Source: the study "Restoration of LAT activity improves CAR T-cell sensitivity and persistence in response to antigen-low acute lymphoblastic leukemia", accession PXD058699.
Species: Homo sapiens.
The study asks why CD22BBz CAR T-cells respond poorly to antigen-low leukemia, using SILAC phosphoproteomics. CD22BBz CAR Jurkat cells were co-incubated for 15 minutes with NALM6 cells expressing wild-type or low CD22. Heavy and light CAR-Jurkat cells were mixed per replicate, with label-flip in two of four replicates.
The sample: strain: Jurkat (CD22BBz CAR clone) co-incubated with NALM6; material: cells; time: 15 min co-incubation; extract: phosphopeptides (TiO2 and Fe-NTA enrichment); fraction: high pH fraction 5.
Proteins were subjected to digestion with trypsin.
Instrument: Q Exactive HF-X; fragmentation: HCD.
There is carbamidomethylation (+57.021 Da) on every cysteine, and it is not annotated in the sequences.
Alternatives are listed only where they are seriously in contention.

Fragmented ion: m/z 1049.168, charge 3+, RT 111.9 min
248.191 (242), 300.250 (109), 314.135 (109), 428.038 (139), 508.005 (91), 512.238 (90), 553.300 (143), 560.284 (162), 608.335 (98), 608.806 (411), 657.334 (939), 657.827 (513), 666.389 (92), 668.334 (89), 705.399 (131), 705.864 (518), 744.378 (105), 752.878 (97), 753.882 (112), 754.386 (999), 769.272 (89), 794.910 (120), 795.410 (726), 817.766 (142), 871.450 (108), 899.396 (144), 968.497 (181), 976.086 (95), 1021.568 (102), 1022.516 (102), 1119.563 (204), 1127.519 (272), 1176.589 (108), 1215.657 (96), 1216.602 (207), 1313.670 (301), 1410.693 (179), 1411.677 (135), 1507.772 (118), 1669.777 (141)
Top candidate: VEPLNIDDCAPESPTPPPPPPPVGWGT[Phospho]PK[Label:2H(4)] - very likely
Mods: phosphorylation on T27 and a SILAC label on K29
Molecular formula: C139H206[2H]4N33O46PS
Share of listed intensity explained: 62%
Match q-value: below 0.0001
Observed mass: 3144.482 Da
Order not fixed by the main ion series: V1-N5, D7-A10, P11-T15, P21-T27, P28-K29
Peaks accounted for:
248.191 → y2
314.135 → internal PES
512.238 → internal PESPT
553.300 → b5
560.284 → y10²⁺
608.335 → y12-H3PO4²⁺
608.806 → y11²⁺
657.334 → y12²⁺
666.389 → b6
705.399 → y14-H3PO4²⁺
705.864 → y13²⁺
754.386 → y14²⁺
1021.568 → y10-H3PO4
1022.516 → y9
1119.563 → y10
1127.519 → b10
1216.602 → y11
1313.670 → y12
1410.693 → y13
1507.772 → y14